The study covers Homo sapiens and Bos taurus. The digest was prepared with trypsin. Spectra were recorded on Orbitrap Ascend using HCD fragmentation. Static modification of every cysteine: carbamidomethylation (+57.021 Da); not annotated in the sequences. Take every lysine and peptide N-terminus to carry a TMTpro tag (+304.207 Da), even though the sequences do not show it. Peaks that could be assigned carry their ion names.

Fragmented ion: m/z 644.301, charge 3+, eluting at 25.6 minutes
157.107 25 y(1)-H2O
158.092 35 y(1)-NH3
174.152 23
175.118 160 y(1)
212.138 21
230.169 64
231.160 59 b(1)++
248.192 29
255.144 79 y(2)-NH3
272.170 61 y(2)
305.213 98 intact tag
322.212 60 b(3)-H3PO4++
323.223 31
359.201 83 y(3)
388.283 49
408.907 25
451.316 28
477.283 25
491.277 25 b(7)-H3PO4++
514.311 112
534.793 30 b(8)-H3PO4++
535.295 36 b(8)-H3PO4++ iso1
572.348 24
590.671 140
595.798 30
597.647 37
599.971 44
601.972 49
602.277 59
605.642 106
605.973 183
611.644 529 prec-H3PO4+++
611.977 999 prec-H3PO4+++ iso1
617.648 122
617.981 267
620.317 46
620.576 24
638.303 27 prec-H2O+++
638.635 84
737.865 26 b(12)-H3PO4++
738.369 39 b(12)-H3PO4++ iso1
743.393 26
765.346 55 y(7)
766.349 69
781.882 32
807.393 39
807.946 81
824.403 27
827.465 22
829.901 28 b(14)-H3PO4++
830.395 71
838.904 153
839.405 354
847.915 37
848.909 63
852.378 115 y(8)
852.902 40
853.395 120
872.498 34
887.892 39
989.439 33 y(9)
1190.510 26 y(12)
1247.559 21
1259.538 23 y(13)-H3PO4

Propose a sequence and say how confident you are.
RLS[+79.9663]GGSHSYGGESPR
Match confidence: highly likely

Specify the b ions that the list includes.
b1.